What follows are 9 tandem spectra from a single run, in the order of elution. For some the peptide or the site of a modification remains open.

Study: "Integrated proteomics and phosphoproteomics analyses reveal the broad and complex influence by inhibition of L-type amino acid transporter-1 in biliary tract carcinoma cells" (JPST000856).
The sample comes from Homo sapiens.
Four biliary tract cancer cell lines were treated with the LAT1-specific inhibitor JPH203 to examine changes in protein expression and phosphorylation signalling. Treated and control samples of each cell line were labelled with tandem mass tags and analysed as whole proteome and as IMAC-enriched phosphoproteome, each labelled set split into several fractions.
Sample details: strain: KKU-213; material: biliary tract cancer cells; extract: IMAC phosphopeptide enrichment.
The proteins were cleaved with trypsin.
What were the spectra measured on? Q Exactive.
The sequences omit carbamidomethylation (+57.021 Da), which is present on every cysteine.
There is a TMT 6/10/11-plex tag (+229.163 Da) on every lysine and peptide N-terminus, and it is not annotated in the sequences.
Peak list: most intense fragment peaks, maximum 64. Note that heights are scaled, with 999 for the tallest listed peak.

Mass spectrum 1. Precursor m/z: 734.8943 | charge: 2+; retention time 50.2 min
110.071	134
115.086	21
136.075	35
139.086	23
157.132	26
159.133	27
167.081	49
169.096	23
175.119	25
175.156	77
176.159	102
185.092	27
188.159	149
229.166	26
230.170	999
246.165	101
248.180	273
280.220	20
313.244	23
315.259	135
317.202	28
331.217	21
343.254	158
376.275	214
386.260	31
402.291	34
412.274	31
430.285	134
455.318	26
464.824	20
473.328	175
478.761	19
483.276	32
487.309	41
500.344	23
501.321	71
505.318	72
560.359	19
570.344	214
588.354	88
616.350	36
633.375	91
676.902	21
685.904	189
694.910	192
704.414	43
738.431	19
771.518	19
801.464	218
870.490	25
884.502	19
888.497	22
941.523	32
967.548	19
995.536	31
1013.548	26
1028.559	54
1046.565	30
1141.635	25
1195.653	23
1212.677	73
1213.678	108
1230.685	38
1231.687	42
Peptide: LSAS[Phospho]PAQEK (prob. 0.99)
Molecular formula: C55[13C]8H108N13[15N]2O22P
Share of listed intensity explained: 59%
Bond coverage: 8 of 8
Protein: Little elongation complex subunit 1 (ICE1, Q9Y2F5)
Stretches of unproven order: none
Labelled peaks: y1 (376.28), y2 (505.32), y3 (633.38), y4 (704.41), y5 (801.46), b1 (343.25), b2 (430.29), b3 (501.32), y2-H2O (487.31), y3-NH3 (616.35), y6-H3PO4 (870.49), y7-H3PO4 (941.52), y8-H3PO4 (1028.56), b2-H2O (412.27), b4-H3PO4 (570.34), b6-H3PO4 (738.43), b8-H3PO4 (995.54), a1 (315.26), a2 (402.29), a3 (473.33), parent-H3PO4^2 (685.90), tag ion (230.17)

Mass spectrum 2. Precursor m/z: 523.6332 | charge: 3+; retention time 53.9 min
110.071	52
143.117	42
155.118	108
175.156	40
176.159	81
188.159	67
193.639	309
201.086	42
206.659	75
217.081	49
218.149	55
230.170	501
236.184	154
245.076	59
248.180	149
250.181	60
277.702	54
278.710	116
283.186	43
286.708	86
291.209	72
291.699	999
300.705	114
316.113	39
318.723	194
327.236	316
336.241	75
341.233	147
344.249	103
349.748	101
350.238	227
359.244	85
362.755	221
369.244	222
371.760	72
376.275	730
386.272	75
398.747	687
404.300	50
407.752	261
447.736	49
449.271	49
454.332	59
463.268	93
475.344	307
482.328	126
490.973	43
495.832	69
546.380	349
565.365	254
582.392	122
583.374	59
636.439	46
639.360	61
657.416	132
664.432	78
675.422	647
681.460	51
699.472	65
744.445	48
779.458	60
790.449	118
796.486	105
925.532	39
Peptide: IRT[Phospho]VDIEGK (prob. 0.55); IRT[Phospho]VDEIGK (prob. 0.35); RIT[Phospho]VDIEGK (prob. 0.10)
The order of two neighbouring residues is in doubt.
Labelled peaks for the leading candidate: y1 (376.28), y4 (675.42), y5 (790.45), b2^2 (250.18), b5^2 (447.74), y4-H2O (657.42), b2-NH3 (482.33), b3-H3PO4 (582.39), b3-H3PO4^2 (291.70), b4-H3PO4 (681.46), b4-H3PO4^2 (341.23), b5-H3PO4 (796.49), b5-H3PO4^2 (398.75), parent-H3PO4^3 (490.97), tag ion (230.17)

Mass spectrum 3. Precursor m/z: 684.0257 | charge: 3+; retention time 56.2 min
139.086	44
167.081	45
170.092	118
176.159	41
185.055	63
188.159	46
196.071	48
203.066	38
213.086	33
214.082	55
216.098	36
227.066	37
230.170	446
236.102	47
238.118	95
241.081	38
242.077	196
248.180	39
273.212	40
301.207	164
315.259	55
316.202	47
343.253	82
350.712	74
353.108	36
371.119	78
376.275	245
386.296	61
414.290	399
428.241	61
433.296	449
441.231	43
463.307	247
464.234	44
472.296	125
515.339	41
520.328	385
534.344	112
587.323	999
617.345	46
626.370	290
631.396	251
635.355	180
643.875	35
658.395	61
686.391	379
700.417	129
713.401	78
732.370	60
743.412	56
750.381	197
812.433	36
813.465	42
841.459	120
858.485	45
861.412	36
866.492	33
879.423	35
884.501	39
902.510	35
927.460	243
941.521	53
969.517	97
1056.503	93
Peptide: ALPDSQQVPSS[Phospho]PASK (prob. 0.98)
Molecular formula: C80[13C]8H147N20[15N]2O31P
Share of listed intensity explained: 37%
Bond coverage: 10 of 14
Protein: Regulator of G-protein signaling 12 (RGS12, O14924)
Stretches of unproven order: P3-D4, V8-S11
Labelled peaks: y1 (376.28), y2 (463.31), y3 (534.34), y4 (631.40), y4^2 (316.20), b1 (301.21), b2 (414.29), b4 (626.37), b5 (713.40), b6 (841.46), b7 (969.52), y5-H3PO4 (700.42), y5-H3PO4^2 (350.71), y7-H3PO4 (884.50), a1 (273.21), a2 (386.30), a6 (813.47), a7 (941.52), tag ion (230.17)

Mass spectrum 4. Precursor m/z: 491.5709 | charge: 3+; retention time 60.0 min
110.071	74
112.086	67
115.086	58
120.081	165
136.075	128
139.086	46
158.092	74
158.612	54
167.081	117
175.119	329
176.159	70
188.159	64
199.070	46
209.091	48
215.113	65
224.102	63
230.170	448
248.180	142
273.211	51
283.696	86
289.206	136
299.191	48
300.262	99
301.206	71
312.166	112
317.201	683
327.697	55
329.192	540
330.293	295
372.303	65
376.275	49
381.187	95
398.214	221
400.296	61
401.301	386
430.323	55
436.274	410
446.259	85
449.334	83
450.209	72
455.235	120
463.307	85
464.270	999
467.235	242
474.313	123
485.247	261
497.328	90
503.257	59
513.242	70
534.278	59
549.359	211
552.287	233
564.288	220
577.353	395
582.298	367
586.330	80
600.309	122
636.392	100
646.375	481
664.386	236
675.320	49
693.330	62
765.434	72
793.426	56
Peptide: SFLSEPSS[Phospho]PGR (prob. 0.95); SFLSEPS[Phospho]SPGR (prob. 0.05)
Localization is not certain.
Molecular formula: C58[13C]4H99N15[15N]O23P
Share of listed intensity explained: 61%
Bond coverage: 7 of 10
Protein: Protein virilizer homolog (VIRMA, Q69YN4)
Stretches of unproven order: P6-S8, P9-G10
Labelled peaks for the leading candidate: y1 (175.12), y3 (329.19), b1 (317.20), b2 (464.27), b3 (577.35), b4 (664.39), b5 (793.43), y1-NH3 (158.09), y2-NH3 (215.11), y3-NH3 (312.17), y4-H3PO4 (398.21), y5-H3PO4 (485.25), y6-H3PO4 (582.30), b2-H2O (446.26), b4-H2O (646.38), a1 (289.21), a2 (436.27), a3 (549.36), a4 (636.39), a5 (765.43), immonium R-NH3 (112.09), immonium F (120.08), tag ion (230.17)

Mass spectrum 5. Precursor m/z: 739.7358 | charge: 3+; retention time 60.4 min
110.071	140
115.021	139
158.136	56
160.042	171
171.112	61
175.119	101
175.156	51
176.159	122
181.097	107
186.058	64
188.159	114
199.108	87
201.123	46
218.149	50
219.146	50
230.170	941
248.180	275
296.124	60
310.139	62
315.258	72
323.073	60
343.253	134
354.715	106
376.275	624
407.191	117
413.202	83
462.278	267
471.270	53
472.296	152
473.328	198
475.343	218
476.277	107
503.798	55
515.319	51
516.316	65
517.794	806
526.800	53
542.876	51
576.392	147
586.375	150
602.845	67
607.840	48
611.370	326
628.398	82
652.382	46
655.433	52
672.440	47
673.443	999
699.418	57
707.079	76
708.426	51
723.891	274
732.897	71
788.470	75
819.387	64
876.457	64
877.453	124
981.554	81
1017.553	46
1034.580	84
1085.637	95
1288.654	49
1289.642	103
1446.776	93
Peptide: LERPPET[Phospho]PTVDPTVK (prob. 0.99)
Molecular formula: C90[13C]8H164N21[15N]2O32P
Share of listed intensity explained: 63%
Bond coverage: 10 of 14
Protein: Chromodomain-helicase-DNA-binding protein 4 (CHD4, Q14839)
Stretches of unproven order: P4-E6, P8-V10
Labelled peaks: y1 (376.28), y2 (475.34), y3 (576.39), y4 (673.44), y5 (788.47), y8 (1085.64), b1 (343.25), b2 (472.30), b3 (628.40), b6^2 (476.28), y4-H2O (655.43), b3-NH3 (611.37), b4-NH3 (708.43), b4-NH3^2 (354.72), b7-H3PO4 (1034.58), b7-H3PO4^2 (517.79), b11-H3PO4 (1446.78), b11-H3PO4^2 (723.89), a1 (315.26), parent-H3PO4^3 (707.08), internal-PT-CO (171.11), internal-PT-H2O (181.10), internal-PT (199.11), internal-TV (201.12), internal-PTVD (413.20), tag ion (230.17)

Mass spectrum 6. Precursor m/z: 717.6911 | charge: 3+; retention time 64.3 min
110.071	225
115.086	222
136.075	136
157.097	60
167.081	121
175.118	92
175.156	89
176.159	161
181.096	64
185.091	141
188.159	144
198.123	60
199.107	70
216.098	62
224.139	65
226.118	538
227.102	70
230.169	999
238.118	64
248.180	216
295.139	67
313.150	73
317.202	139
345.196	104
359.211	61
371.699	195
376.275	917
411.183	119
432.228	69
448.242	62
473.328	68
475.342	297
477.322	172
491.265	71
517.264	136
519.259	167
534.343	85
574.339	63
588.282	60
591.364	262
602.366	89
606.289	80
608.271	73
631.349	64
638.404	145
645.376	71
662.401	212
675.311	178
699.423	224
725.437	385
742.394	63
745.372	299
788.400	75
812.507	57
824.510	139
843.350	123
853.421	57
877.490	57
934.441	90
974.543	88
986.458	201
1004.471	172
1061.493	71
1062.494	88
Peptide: DSSSS[Phospho]LTDPQVSYVK (prob. 0.70); DSSSSLT[Phospho]DPQVSYVK (prob. 0.20); DSSS[Phospho]SLTDPQVSYVK (prob. 0.05)
Localization is not certain.
Protein: FERM, ARHGEF and pleckstrin domain-containing protein 2 (FARP2, O94887)
Labelled peaks for the leading candidate: y1 (376.28), y2 (475.34), y3 (638.40), y4 (725.44), y5 (824.51), b1 (345.20), b2 (432.23), b3 (519.26), b4 (606.29), b4-H2O (588.28), b5-H3PO4 (675.31), b6-H3PO4 (788.40), b8-H3PO4 (1004.47), a1 (317.20), a3 (491.27), immonium Y (136.08), tag ion (230.17)

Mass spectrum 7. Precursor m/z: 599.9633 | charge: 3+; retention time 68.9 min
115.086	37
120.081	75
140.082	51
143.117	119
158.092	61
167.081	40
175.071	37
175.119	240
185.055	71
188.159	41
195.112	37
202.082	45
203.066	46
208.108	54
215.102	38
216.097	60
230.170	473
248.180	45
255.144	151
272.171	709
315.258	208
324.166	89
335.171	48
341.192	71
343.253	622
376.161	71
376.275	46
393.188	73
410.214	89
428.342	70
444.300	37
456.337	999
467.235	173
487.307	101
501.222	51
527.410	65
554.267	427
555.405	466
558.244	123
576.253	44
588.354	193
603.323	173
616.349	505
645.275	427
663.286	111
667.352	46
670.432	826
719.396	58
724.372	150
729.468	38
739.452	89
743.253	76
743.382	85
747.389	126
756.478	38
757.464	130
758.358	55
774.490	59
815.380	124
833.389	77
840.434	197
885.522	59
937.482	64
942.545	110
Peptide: LLVDSQGLSGCS[Phospho]PR (prob. 0.98)
Molecular formula: C69[13C]4H126N20[15N]O27PS
Share of listed intensity explained: 64%
Bond coverage: 10 of 13
Protein: SAM and SH3 domain-containing protein 1 (SASH1, O94885)
Stretches of unproven order: S9-S12
Labelled peaks: y1 (175.12), y2 (272.17), y6 (743.25), b1 (343.25), b2 (456.34), b3 (555.41), b4 (670.43), b5 (757.46), b6 (885.52), b7 (942.55), y1-NH3 (158.09), y2-NH3 (255.14), y3-H3PO4 (341.19), y4-H3PO4 (501.22), y5-H3PO4 (558.24), y6-H3PO4 (645.28), y7-H3PO4 (758.36), y8-H3PO4 (815.38), b5-H2O (739.45), a1 (315.26), a2 (428.34), a3 (527.41), a5 (729.47), internal-DS-CO (175.07), internal-DS-H2O (185.06), internal-DS (203.07), internal-VD (215.10), internal-SQ (216.10), tag ion (230.17)

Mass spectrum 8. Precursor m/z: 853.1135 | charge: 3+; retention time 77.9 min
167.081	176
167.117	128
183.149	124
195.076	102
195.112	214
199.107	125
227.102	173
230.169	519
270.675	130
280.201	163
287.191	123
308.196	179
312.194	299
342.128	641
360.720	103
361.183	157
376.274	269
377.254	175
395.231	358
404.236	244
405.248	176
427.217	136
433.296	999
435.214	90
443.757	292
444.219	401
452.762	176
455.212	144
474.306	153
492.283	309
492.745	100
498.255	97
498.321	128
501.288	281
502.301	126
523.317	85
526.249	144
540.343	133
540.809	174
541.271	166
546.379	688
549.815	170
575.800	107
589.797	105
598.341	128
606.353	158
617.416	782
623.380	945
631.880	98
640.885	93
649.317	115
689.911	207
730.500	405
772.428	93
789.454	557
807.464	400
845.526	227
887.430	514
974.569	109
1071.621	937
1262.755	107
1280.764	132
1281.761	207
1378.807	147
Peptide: GPRT[Phospho]PS[Phospho]PPPPIPEDIALGK (prob. 0.99)
Molecular formula: C104[13C]8H185N25[15N]2O36P2
Share of listed intensity explained: 68%
Bond coverage: 13 of 18
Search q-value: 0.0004
Protein: Zinc finger CCCH domain-containing protein 13 (ZC3H13, Q5T200)
Stretches of unproven order: P2-R3, P5-P8, P10-I11
Labelled peaks: y1 (376.27), y2 (433.30), y3 (546.38), y4 (617.42), y5 (730.50), y6 (845.53), y7 (974.57), y8 (1071.62), y10 (1281.76), y11 (1378.81), y11^2 (689.91), b1 (287.19), b3 (540.34), b3^2 (270.68), b4^2 (361.18), b3-NH3 (523.32), b4-H3PO4 (623.38), b4-H3PO4^2 (312.19), b5-H3PO4^2 (360.72), b6-H3PO4 (887.43), b6-H3PO4^2 (444.22), b7-H3PO4^2 (492.75), b8-H3PO4^2 (541.27), b9-H3PO4^2 (589.80), internal-PP-CO (167.12), internal-PP (195.11), internal-PE-CO (199.11), internal-PE (227.10), internal-PPI (308.20), internal-PED (342.13), internal-PPPI (405.25), internal-IPED (455.21), internal-PPPPI (502.30), internal-PEDIA (526.25), internal-PPIPED (649.32), tag ion (230.17)

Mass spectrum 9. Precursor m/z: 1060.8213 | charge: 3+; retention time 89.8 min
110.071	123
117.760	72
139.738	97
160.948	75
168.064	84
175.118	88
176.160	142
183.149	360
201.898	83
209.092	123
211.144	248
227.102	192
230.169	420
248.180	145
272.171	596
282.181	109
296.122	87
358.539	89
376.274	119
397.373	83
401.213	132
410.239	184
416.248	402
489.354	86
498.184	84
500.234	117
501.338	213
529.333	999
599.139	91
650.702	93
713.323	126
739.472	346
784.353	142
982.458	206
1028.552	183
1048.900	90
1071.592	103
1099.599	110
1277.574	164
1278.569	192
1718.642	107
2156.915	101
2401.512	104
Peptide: WIPLSSDAQAPLAQPES[Phospho]PTAS[Phospho]AGDEPR (prob. 0.90)
Molecular formula: C129[13C]4H209N34[15N]O51P2
Share of listed intensity explained: 71%
Bond coverage: 8 of 26
Protein: OTU domain-containing protein 7B (OTUD7B, Q6GQQ9)
Stretches of unproven order: P3-L4, S5-D7, Q9-D24
Labelled peaks: y1 (175.12), y2 (272.17), y3 (401.21), b1 (416.25), b2 (529.33), b4 (739.47), b7 (1028.55), b8 (1099.60), y7-H3PO4 (713.32), y8-H3PO4 (784.35), y10-H3PO4 (982.46), y25-H3PO4^2 (1277.57), a2 (501.34), internal-IP-CO (183.15), internal-PE-H2O (209.09), internal-IP (211.14), internal-PE (227.10), internal-APL (282.18), internal-QAPL (410.24), internal-PLSSD (500.23), tag ion (230.17)